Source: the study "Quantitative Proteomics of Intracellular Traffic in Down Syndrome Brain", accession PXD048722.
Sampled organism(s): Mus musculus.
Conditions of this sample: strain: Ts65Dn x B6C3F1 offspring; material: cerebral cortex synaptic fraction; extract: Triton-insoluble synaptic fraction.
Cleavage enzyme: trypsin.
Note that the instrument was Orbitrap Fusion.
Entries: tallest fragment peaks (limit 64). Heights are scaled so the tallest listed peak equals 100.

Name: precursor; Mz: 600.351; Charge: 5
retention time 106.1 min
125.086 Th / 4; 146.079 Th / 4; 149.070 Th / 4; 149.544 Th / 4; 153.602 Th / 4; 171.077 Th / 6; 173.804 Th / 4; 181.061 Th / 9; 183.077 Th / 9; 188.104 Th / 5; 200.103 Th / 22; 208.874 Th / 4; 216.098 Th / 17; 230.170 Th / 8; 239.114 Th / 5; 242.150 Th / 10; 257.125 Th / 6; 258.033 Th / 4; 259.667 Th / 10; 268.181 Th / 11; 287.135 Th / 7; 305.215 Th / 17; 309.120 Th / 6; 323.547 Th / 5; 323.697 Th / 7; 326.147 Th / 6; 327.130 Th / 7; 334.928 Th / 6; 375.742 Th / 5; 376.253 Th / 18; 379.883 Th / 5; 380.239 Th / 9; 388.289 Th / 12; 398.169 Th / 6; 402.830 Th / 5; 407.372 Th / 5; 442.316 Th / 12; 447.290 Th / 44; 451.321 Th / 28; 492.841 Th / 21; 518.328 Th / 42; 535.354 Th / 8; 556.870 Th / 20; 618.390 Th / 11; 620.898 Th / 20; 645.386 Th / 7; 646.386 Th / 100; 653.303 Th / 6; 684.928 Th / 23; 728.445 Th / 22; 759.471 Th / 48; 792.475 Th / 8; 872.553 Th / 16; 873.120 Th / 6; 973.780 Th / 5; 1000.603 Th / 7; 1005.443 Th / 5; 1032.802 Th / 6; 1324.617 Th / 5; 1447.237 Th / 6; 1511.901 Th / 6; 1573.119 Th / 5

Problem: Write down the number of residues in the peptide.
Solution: A total of 20 residues.

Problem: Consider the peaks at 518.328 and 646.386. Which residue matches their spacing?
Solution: Observed difference: 128.058. Matching residue: glutamine (Q). Residue mass: 128.059.

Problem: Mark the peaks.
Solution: 451.321: y1 +K[TMTpro]; 442.316: y2^2 +K[TMTpro]; 492.841: y3^2 +T; 556.870: y4^2 +Q; 620.898: y5^2 +Q; 684.928: y7^2 +GA; 728.445: y8^2 +S; 792.475: y9^2 +Q; 376.253: b1 +[TMTpro]-A; 447.290: b2 +A; 518.328: b3 +A; 646.386: b4 +Q; 759.471: b5 +L; 872.553: b6 +L; 618.390: a4; 188.104: QS-CO internal; 200.103: AQ internal; 216.098: QS internal; 242.150: QL internal; 257.125: QQ internal; 287.135: SQA internal; 305.215: cleaved tag

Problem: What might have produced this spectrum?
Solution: [TMTpro]-AAAQLLQSQAQQSGAQQTK[TMTpro]K[TMTpro] (99%)

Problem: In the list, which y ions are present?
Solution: y1, y2, y3, y4, y5, y7, y8 and y9.

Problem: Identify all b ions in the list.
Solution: b1, b2, b3, b4, b5 and b6.

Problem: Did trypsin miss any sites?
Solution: Uncut after K19; total 1.